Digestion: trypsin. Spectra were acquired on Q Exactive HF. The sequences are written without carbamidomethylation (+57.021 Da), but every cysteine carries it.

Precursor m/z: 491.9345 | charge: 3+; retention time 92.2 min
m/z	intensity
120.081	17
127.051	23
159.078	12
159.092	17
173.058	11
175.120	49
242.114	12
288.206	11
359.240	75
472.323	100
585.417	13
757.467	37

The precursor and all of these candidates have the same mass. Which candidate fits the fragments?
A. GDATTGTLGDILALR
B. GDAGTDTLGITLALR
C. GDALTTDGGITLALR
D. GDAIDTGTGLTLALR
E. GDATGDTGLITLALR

The answer is A, GDATTGTLGDILALR.

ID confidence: 0.99
Matched peaks: 159.08 int(TG); 173.06 b2; 175.12 y1; 288.21 y2; 359.24 y3; 472.32 y4; 585.42 y5; 757.47 y7